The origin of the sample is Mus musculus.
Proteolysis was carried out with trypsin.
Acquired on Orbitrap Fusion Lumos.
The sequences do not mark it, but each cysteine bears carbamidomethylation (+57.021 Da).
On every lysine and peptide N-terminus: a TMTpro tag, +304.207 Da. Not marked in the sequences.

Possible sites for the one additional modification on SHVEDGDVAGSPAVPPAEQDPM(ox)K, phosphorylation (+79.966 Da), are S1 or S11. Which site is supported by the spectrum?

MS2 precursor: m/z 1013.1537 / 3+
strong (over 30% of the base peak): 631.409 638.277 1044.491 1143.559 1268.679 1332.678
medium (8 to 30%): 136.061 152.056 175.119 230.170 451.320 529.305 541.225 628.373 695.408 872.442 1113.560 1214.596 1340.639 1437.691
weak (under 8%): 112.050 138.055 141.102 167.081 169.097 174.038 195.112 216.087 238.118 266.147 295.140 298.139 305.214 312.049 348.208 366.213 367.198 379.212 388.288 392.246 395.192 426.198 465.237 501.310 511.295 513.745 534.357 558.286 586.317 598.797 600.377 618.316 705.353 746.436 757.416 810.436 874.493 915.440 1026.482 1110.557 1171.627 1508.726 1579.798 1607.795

The fragment evidence, b7 at 1044.491, b8 at 1143.559 and b9 at 1214.596, agrees with S11 but not with S1. The modification resides on S11; written in full, SHVEDGDVAGS(ph)PAVPPAEQDPM(ox)K.

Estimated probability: 0.99
Peak assignments: 451.320 -> y1, 695.408 -> y3, 348.208 -> y3 2+, 810.436 -> y4, 618.316 -> y8 2+, 1332.678 -> y9, 392.246 -> b1, 529.305 -> b2, 628.373 -> b3, 757.416 -> b4, 379.212 -> b4 2+, 872.442 -> b5, 465.237 -> b6 2+, 1044.491 -> b7, 1143.559 -> b8, 1214.596 -> b9, 534.357 -> y2-CH4SO, 631.409 -> y3-CH4SO, 746.436 -> y4-CH4SO, 874.493 -> y5-CH4SO, 1171.627 -> y8-CH4SO, 586.317 -> y8-CH4SO 2+, 1268.679 -> y9-CH4SO, 511.295 -> b2-H2O, 1026.482 -> b7-H2O, 513.745 -> b7-H2O 2+, 598.797 -> b9-H2O 2+, 1340.639 -> b11-H3PO4, 1437.691 -> b12-H3PO4, 1508.726 -> b13-H3PO4, 1607.795 -> b14-H3PO4, 501.310 -> a2, 600.377 -> a3, 141.102 -> internal PA-CO, 169.097 -> internal PA, 195.112 -> internal PP, 298.139 -> internal PAE, 395.192 -> internal PPAE, 426.198 -> internal PAEQ, 541.225 -> internal PAEQD, 638.277 -> internal PPAEQD, 305.214 -> cleaved tag